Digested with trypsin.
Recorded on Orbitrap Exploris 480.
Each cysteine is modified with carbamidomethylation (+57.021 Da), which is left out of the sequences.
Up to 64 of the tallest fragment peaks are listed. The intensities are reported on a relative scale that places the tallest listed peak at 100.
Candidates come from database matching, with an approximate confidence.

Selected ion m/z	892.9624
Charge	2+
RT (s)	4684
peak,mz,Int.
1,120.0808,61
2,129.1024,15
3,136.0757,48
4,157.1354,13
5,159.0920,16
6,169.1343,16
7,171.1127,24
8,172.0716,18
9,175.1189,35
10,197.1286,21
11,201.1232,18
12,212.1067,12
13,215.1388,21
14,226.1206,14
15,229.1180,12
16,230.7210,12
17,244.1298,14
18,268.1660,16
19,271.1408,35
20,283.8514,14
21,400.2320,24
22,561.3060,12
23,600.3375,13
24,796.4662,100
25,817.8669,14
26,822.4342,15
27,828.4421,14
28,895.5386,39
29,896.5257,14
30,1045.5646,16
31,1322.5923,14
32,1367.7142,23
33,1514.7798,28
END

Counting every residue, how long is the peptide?
A total of 16 residues.

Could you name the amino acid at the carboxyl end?
Arginine, symbol R.

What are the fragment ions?
y1	175.1189
y3	400.2320
y5	600.3375
y7	796.4662
y8	895.5386
y12	1367.7142
y13	1514.7798
b2	172.0716
b3	271.1408
int VP-CO	169.1343
int VP	197.1286
int SI	201.1232
int PQ	226.1206
imm F	120.0808

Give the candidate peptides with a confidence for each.
NGVFDDEIVPVSIPQR
Confidence: near certain

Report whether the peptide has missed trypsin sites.
It has none.

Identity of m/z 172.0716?
m/z 172.0716: b2, the first 2 residues (NG), charge 1+.